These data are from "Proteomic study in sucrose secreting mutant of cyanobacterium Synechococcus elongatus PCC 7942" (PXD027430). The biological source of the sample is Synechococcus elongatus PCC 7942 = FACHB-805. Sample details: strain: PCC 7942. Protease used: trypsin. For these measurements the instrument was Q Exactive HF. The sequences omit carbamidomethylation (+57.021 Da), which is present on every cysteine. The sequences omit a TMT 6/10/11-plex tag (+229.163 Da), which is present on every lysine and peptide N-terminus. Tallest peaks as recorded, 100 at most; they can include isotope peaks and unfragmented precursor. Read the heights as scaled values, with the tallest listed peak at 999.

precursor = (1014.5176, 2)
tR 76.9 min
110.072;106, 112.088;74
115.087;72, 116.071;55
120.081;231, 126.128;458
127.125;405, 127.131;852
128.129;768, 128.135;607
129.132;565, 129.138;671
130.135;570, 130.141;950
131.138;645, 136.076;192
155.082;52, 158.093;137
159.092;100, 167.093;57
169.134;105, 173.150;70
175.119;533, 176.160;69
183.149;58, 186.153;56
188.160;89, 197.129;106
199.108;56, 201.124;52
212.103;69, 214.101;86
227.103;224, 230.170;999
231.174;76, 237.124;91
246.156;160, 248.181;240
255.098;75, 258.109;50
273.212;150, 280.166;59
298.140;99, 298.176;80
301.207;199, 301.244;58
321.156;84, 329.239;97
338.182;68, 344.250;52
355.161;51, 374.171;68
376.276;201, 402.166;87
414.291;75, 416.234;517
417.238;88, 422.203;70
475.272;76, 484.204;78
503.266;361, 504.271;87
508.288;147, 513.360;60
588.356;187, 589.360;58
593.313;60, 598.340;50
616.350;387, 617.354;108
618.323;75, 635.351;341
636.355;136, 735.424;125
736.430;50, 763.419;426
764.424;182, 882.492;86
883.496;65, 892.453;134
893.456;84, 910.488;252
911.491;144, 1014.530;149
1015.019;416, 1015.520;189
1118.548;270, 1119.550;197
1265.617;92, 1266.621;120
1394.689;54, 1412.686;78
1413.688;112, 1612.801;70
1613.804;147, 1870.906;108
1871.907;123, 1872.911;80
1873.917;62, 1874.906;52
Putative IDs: {"ADSLFFPEAGEPVTYR": "99%"}
Mass error: +0.2 ppm
Intensity explained: 80%
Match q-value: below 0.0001
Residues whose order the peaks leave open: P7-E8, A9-E11, P12-T14
Annotation:
175.12 y1
338.18 y2
635.35 y5
892.45 y8
1118.55 y10
1265.62 y11
1412.69 y12
1612.80 y14
301.21 b1
416.23 b2
503.27 b3
616.35 b4
763.42 b5
910.49 b6
158.09 y1-NH3
321.16 y2-NH3
422.20 y3-NH3
618.32 y5-NH3
598.34 b4-H2O
273.21 a1
475.27 a3
588.36 a4
735.42 a5
882.49 a6
169.13 internal PV-CO
197.13 internal PV
199.11 internal PE-CO
201.12 internal SL
227.10 internal PE
258.11 internal EAG
280.17 internal PVT-H2O
298.14 internal PEA
298.18 internal PVT
355.16 internal PEAG
374.17 internal FPE
484.20 internal PEAGE
112.09 immonium R-NH3
120.08 immonium F
136.08 immonium Y
230.17 tag ion
126.13 reporter
127.13 reporter
127.13 reporter
128.13 reporter
128.14 reporter
129.13 reporter
129.14 reporter
130.14 reporter
130.14 reporter
131.14 reporter
231.17 tag ion 13C
417.24 b2 13C
504.27 b3 13C
589.36 a4 13C
617.35 b4 13C
636.36 y5 13C
736.43 a5 13C
764.42 b5 13C
883.50 a6 13C
893.46 y8 13C
911.49 b6 13C
1119.55 y10 13C
1266.62 y11 13C
1413.69 y12 13C